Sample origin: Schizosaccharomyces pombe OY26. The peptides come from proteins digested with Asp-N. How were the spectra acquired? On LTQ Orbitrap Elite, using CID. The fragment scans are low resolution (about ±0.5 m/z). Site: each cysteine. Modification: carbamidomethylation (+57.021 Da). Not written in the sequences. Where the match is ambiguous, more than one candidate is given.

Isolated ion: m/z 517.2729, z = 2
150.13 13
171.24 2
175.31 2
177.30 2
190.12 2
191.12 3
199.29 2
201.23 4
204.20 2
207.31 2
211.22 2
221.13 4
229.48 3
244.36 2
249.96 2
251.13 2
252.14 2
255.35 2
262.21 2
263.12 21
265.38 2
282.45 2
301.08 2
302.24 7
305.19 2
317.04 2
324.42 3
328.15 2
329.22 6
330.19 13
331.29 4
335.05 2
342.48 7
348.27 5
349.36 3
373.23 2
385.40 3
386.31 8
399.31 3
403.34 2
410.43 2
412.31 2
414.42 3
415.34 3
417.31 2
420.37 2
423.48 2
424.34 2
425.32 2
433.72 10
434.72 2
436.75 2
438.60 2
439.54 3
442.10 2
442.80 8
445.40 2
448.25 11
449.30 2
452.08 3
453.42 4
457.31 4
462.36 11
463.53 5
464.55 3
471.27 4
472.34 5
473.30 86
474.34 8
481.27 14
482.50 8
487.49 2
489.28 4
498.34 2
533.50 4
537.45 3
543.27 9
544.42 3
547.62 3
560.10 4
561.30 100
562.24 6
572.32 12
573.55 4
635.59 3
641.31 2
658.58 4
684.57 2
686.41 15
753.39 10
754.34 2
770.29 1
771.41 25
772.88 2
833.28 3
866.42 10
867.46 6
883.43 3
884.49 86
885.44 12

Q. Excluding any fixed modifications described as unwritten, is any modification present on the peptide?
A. Reportable modification: yes; acetylation on the N-terminus.

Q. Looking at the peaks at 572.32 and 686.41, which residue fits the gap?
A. Gap: 114.09 | Match: asparagine (N) | Residue mass: 114.04

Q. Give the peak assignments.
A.
- y1, 150.13
- b2, 201.23
- y2, 263.12
- b3-H2O, 330.19
- b3, 348.27
- b4, 462.36
- y4, 473.30
- y4 isotope, 474.34
- b5-H2O, 543.27
- b5-H2O isotope, 544.42
- b5, 561.30
- b5 isotope, 562.24
- y5, 572.32
- y6, 686.41
- b7-H2O, 753.39
- b7, 771.41
- b8-H2O, 866.42
- b8, 884.49
- b8 isotope, 885.44

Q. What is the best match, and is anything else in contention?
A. [Acetyl]-ASFNVPIIM (confident, 99%)

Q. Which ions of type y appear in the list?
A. y1, y2, y4, y5 and y6.

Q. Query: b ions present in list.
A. b2, b3, b4, b5, b7 and b8.

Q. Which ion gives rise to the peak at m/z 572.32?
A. Peak m/z 572.32 -> y5: the last 5 residues (VPIIM), charge 1+.